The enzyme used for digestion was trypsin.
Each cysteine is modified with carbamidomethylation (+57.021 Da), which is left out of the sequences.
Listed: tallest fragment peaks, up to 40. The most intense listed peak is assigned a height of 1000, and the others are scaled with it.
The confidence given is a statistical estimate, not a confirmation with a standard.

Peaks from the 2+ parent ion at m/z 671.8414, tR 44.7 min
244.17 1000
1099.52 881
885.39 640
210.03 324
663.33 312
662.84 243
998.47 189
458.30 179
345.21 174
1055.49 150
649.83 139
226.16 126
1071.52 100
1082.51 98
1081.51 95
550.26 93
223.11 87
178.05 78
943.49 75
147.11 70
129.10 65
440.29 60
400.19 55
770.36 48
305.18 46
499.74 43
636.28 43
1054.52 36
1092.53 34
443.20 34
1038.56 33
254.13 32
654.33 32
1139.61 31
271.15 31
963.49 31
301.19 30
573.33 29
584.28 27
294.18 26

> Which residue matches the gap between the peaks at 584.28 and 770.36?
Gap: 186.08 | Match: tryptophan (W) | Residue mass: 186.08

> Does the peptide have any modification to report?
No, nothing to report.

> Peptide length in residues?
Residue count: 11.

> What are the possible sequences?
NREPSWDITPK
Assignment confidence: 0.99

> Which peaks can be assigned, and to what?
147.11 [y1], 244.17 [y2], 345.21 [y3], 458.30 [y4], 573.33 [y5], 943.49 [y8], 271.15 [b2], 400.19 [b3], 584.28 [b5], 770.36 [b6], 885.39 [b7], 443.20 [b7++], 998.47 [b8], 499.74 [b8++], 1099.52 [b9], 550.26 [b9++], 129.10 [y1-H2O], 226.16 [y2-H2O], 440.29 [y4-H2O], 1054.52 [y9-H2O], 254.13 [b2-NH3], 1081.51 [b9-H2O], 1071.52 [a9], 662.84 [prec-H2O++], 663.33 [prec-NH3++], 1082.51 [b9-H2O 13C]